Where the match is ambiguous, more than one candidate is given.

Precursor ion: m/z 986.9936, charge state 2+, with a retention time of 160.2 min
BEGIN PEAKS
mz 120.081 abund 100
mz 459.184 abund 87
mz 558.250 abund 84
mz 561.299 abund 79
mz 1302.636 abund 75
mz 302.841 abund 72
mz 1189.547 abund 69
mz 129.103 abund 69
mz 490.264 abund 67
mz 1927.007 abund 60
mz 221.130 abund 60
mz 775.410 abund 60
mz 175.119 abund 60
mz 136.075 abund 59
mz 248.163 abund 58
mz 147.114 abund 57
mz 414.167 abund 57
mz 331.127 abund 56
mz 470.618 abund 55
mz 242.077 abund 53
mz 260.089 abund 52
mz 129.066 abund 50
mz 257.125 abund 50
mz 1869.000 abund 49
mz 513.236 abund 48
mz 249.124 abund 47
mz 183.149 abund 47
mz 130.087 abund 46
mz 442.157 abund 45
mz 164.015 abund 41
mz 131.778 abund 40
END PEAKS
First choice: N[Deamidated]SGAQVIIADIDDVAGNATK - 0.95
Modifications: deamidation on N1; Theoretical neutral mass: 1971.9749 Da; Intensity explained: 50%; Bonds covered: 9 of 19; From protein: Probable short chain dehydrogenase (PMI3202, B4F158); Position in protein: 28-47; Neutral mass: 1971.973 Da
Peaks accounted for:
- 129.066: internal-GA
- 129.103: y1-18
- 130.087: y1-17
- 147.114: y1
- 242.077: b3-18
- 248.163: y2
- 257.125: internal-GAQ
- 260.089: b3
- 331.127: b4
- 442.157: b5-17
- 459.184: b5
- 490.264: y5
- 558.250: b6
- 561.299: y6
- 1302.636: y13

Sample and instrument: Species in the dataset: Candida albicans and Proteus mirabilis HI4320. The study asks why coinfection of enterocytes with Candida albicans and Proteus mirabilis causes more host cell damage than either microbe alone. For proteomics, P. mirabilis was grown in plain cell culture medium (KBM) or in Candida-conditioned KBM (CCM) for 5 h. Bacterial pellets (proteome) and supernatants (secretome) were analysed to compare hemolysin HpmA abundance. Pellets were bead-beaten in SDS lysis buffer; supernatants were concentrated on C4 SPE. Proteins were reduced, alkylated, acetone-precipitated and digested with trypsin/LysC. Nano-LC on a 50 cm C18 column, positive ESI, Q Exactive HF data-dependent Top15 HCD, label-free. The sample: strain: HI4320; medium: KBM cell culture medium; treatment: none (unconditioned medium); time: 5 h. Digestion enzyme: trypsin. What were the spectra measured on? Q Exactive HF.